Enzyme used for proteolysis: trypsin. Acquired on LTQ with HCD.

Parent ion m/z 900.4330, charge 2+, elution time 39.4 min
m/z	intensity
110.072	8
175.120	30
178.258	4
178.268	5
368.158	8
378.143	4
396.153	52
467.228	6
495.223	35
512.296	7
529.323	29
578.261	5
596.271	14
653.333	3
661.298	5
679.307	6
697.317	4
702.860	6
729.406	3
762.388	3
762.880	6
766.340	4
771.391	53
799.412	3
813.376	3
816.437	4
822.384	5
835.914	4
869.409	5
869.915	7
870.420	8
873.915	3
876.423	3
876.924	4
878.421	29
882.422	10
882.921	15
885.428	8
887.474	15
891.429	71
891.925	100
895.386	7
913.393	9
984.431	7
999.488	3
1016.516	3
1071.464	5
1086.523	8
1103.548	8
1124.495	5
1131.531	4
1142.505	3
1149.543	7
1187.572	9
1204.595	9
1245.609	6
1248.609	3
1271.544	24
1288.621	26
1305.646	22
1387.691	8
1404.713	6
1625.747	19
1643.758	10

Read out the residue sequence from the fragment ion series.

Neutral precursor mass: 1798.851 Da, from m/z 900.4330 at charge 2+.

y fragments, read from the C-terminus, starting with one water and one proton (19.018):
y1 175.120: +156.102 = R
y(n) 529.323: +354.203 = an open gap
y(n) 729.406: +200.083 = maybe A + E; order not shown
y(n) 816.437: +87.031 = S
y(n) 887.474: +71.037 = A
y(n) 1016.516: +129.042 = E
y(n) 1103.548: +87.032 = S
y(n) 1204.595: +101.047 = T
y(n) 1305.646: +101.051 = T
y(n) 1404.713: +99.067 = V
Spacing between the final y ion and MH+: 395.15 = an open gap

b-ion series, N-terminus onward, starting at 1.007 (a proton):
b(n) 396.153: +395.146 = an open gap
b(n) 495.223: +99.070 = V
b(n) 596.271: +101.048 = T
b(n) 697.317: +101.046 = T
b(n) 913.393: +216.076 = maybe D + T, or E + S; order not shown
b(n) 984.431: +71.038 = A
b(n) 1071.464: +87.033 = S
b(n) 1142.505: +71.041 = A
b(n) 1271.544: +129.039 = E
b(n) 1625.747: +354.203 = an open gap
Subtracting water and the last b ion from MH+: 156.10 = R

Putting the steps together: (395.146 Da)VTTSEASAE(354.203 Da)R. This is not a full sequence.

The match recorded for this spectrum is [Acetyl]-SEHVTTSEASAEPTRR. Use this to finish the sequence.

[Acetyl]-SEH weighs 395.144, for the gap of 395.146.
PTR weighs 354.202, for the gap of 354.203.
Total: 1798.845 Da calculated, 1798.851 Da from the precursor.

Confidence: 99%
Labelled peaks:
891.925: precursor-NH3++
891.429: precursor-H2O++
771.391: y14++
396.153: b3
495.223: b4
175.120: y1
529.323: y4
1288.621: y12-NH3
1271.544: b12
1305.646: y12
1625.747: b15
887.474: y8
596.271: b5
913.393: b8
1187.572: y11-NH3
1204.595: y11
1103.548: y10
110.072: immonium H
1387.691: y13-NH3
368.158: a3
1086.523: y10-NH3
984.431: b9
512.296: y4-NH3
895.386: b8-H2O
702.860: y13++
679.307: b6-H2O
467.228: a4
762.880: y14-NH3++
1404.713: y13
578.261: b5-H2O
1124.495: b11-H2O
1071.464: b10
697.317: b6
378.143: b3-H2O
835.914: y15++
816.437: y7
766.340: b7-H2O
799.412: y7-NH3
1016.516: y9
729.406: y6
762.388: y14-H2O++
999.488: y9-NH3
1142.505: b11
653.333: y12++
813.376: b15++